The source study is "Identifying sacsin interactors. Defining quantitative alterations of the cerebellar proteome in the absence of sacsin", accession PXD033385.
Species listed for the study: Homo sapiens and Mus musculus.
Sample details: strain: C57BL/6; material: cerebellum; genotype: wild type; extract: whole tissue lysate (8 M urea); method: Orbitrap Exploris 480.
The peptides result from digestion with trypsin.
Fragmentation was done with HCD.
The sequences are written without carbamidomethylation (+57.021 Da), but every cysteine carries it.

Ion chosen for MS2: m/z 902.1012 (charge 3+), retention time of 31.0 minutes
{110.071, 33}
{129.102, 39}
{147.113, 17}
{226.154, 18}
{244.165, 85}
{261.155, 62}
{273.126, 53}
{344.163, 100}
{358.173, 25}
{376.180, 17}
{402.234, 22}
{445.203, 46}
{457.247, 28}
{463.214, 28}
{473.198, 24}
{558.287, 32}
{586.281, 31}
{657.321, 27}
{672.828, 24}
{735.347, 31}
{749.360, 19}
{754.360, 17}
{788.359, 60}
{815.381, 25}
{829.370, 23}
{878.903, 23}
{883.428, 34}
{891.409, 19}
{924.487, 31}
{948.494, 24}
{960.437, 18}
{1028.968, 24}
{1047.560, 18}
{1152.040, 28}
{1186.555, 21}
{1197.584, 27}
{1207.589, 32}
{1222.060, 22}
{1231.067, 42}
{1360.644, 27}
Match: INKPRAEDSGEYHCVYHFVSAPK, 0.99
Molecular formula: C120H178N34O36S
Precursor error: -1.7 ppm
Intensity explained: 50%
Bond coverage: 11 of 22
Neutral mass: 2703.282 Da
Ion assignments:
110.071  Imm-H
129.102  y1-H2O
147.113  y1
226.154  y2-H2O
244.165  y2
402.234  y4
672.828  y11^2+
749.360  b13^2+
754.360  y12^2+
829.370  b14^2+
878.903  b15^2+
924.487  b8
948.494  y8
960.437  b16^2+
1028.968  b17^2+
1047.560  y9
1152.040  b19^2+
1186.555  b20-H2O^2+
1197.584  b11
1207.589  y10
1222.060  b21-H2O^2+
1231.067  b21^2+
1360.644  b12